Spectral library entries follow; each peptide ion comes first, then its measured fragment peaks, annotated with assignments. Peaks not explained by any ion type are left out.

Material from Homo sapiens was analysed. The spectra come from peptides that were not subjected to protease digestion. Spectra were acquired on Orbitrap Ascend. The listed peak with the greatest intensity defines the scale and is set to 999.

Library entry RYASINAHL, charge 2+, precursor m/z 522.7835
BEGIN PEAKS
Mz=110.071 abundance=124 assignment=Imm-H
Mz=136.076 abundance=182 assignment=Imm-Y
Mz=251.151 abundance=10 assignment=y2-H2O
Mz=269.161 abundance=75 assignment=y2
Mz=340.197 abundance=11 assignment=y3
Mz=353.188 abundance=11 assignment=b6++
Mz=478.240 abundance=10 assignment=b4
Mz=513.779 abundance=25 assignment=prec-H2O++
Mz=514.269 abundance=27 assignment=prec-NH3++
Mz=591.325 abundance=19 assignment=b5
Mz=705.367 abundance=74 assignment=b6
Mz=748.409 abundance=135 assignment=a7
Mz=776.404 abundance=312 assignment=b7
Mz=1044.556 abundance=999 assignment=prec
END PEAKS
Reliability: 99%

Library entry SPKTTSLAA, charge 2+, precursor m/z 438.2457
BEGIN PEAKS
Mz=157.097 abundance=47 assignment=a2
Mz=161.092 abundance=216 assignment=y2
Mz=173.129 abundance=30 assignment=int SL-CO
Mz=185.128 abundance=16 assignment=int LA
Mz=201.124 abundance=18 assignment=int SL
Mz=226.155 abundance=50 assignment=int PK
Mz=258.145 abundance=108 assignment=b5++
Mz=292.656 abundance=21 assignment=b6-H2O++
Mz=295.177 abundance=29 assignment=b3-H2O
Mz=313.187 abundance=33 assignment=b3
Mz=384.718 abundance=19 assignment=b8-H2O++
Mz=385.209 abundance=32 assignment=b8-NH3++
Mz=403.220 abundance=17 assignment=int TTSL
Mz=414.236 abundance=18 assignment=b4
Mz=497.273 abundance=20 assignment=b5-H2O
Mz=515.282 abundance=17 assignment=b5
Mz=584.304 abundance=235 assignment=b6-H2O
Mz=602.314 abundance=403 assignment=b6
Mz=687.403 abundance=138 assignment=a7
Mz=697.389 abundance=292 assignment=b7-H2O
Mz=715.400 abundance=999 assignment=b7
Mz=768.425 abundance=35 assignment=b8-H2O
Mz=786.436 abundance=107 assignment=b8
END PEAKS
Reliability: 99%